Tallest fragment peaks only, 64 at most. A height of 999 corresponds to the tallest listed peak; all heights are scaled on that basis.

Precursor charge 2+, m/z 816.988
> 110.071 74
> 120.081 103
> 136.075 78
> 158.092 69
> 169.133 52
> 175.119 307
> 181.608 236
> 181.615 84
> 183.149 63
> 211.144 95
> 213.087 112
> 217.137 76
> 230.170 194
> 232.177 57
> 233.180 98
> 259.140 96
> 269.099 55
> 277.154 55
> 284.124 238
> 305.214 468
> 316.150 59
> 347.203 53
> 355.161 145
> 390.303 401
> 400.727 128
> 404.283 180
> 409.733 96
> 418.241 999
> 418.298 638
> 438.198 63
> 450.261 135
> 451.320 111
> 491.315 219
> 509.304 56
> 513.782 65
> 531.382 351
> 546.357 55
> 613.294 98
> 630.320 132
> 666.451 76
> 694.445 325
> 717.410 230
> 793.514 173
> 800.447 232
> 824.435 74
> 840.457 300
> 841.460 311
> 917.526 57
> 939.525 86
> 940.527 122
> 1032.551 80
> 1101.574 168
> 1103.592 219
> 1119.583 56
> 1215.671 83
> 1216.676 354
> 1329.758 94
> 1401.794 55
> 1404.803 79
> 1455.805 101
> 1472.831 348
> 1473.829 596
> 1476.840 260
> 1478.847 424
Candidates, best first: {"[+304.2071]-IIYVPLPDAATR": "near certain"}
Modifications: a TMTpro tag on the N-terminus
Chemical formula: C70[13C]7H126N16[15N]2O20
Calculated monoisotopic mass: 1631.9571 Da
Matched intensity: 47%
Cleavages seen: 8 of 11
Taxon: Homo sapiens
Order not fixed by the main ion series: P5-L6, P7-D8, A10-T11
Ions assigned: 136.075 = immonium Y; 158.092 = y1-NH3; 175.119 = y1; 259.140 = y2-NH3; 284.124 = PDA internal; 305.214 = intact tag; 347.203 = y3; 355.161 = PDAA internal; 390.303 = a1; 418.241 = y4; 418.298 = b1; 531.382 = b2; 613.294 = y6-NH3; 630.320 = y6; 666.451 = a3; 694.445 = b3; 793.514 = b4; 840.457 = y8; 841.460 = y8 iso1; 939.525 = y9; 1215.671 = y11

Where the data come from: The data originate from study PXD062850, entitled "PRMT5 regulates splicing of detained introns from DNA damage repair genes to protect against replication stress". Sample from Homo sapiens. Experimental condition: material: Merkel cell carcinoma cells. The proteins had been digested by trypsin. Peptides were fragmented with HCD and the spectra were recorded on Orbitrap Eclipse.